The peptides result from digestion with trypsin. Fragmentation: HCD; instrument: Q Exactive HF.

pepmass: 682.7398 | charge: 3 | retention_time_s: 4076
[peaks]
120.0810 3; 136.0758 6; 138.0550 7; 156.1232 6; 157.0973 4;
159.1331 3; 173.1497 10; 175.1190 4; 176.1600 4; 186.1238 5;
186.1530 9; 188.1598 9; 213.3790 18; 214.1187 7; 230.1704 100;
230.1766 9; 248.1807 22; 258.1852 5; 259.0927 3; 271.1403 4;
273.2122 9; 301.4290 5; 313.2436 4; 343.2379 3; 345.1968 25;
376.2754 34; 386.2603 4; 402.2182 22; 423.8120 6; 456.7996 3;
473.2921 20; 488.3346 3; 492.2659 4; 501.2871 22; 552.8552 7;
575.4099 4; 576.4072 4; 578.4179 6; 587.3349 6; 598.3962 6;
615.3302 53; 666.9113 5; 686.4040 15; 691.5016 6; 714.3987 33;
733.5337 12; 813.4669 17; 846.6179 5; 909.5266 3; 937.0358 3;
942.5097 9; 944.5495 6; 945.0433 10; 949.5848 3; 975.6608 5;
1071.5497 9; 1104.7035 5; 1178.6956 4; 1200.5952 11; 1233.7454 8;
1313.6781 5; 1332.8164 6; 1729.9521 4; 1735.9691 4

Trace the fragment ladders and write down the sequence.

The precursor ion at m/z 682.7398 carries charge 3+, so its neutral mass is 2045.198 Da.

Reading from the C-terminal end, the y series starts at water plus a proton (19.018):
y1 376.2754: +357.2576 = K(+229.16)
y2 733.5337: +357.2583 = K(+229.16)
y3 846.6179: +113.0842 = L/I
y4 975.6608: +129.0429 = E
y5 1104.7035: +129.0427 = E
y6 1233.7454: +129.0419 = E
y7 1332.8164: +99.0710 = V
From: last y ion; to: whole peptide (MH+); difference: 713.39 = an unassigned stretch

From the N-terminus, the b series, with one proton (1.007) as its origin:
b1 345.1968: +344.1895 = D with the terminal +229.16
b2 402.2182: +57.0214 = G
b3 501.2871: +99.0689 = V
b4 615.3302: +114.0431 = N
b5 714.3987: +99.0685 = V
b6 813.4669: +99.0682 = V
b7 942.5097: +129.0428 = E
b8 1071.5497: +129.0400 = E
b9 1200.5952: +129.0455 = E
b10 1313.6781: +113.0829 = L/I
Beyond the last b ion, up to the whole peptide (MH+, less water): 714.52 = possibly K(+229.16) + K(+229.16)

matched_peptide = (+229.16)-DGVNVVEEEIK(+229.16)K(+229.16); calculated_mass = 2045.198 Da. These steps cannot tell L from I.

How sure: 99%
Fragment annotation: y1 at 376.28, y2 at 733.53, y3 at 846.62, y3(2+) at 423.81, y4 at 975.66, y4(2+) at 488.33, y5 at 1104.70, y5(2+) at 552.86, y6 at 1233.75, y7 at 1332.82, y7(2+) at 666.91, b1 at 345.20, b2 at 402.22, b3 at 501.29, b4 at 615.33, b5 at 714.40, b6 at 813.47, b7 at 942.51, b8 at 1071.55, b9 at 1200.60, b10 at 1313.68, a3 at 473.29, a4 at 587.33, a5 at 686.40, internal GV at 157.10, internal VN-CO at 186.12, internal VN at 214.12, internal EE at 259.09, internal GVN at 271.14, whole tag at 230.17